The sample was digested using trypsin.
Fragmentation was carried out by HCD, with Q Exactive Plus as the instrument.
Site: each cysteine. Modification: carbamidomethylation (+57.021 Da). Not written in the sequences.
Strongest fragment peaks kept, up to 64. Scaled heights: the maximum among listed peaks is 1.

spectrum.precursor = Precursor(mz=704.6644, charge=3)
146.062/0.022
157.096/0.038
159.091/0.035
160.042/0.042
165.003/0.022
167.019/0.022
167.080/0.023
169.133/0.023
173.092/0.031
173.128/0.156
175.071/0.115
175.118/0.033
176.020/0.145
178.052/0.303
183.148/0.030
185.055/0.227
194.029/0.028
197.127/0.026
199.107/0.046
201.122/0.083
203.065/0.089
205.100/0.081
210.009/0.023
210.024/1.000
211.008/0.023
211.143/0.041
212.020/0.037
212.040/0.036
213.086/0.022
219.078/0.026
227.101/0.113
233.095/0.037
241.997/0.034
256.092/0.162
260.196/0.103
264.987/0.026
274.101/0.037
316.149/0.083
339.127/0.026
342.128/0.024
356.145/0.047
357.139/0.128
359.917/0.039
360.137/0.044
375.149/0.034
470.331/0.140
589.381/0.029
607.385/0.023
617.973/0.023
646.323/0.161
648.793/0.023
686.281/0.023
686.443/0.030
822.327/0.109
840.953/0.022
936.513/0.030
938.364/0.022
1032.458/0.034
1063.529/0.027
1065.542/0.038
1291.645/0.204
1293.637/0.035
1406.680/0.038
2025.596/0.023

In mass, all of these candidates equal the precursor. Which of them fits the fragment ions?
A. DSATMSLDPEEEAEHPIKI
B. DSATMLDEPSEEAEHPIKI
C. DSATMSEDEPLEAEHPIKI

The answer is A.

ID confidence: 99%
Annotated peaks: {"260.196": "y2", "470.331": "y4", "607.385": "y5", "936.513": "y8", "1065.542": "y9", "1291.645": "y11", "646.323": "y11++", "1406.680": "y12", "203.065": "b2", "274.101": "b3", "375.149": "b4", "185.055": "b2-H2O", "256.092": "b3-H2O", "357.139": "b4-H2O", "175.071": "a2", "316.149": "internal-SLD", "342.128": "internal-DPE", "356.145": "internal-PEE"}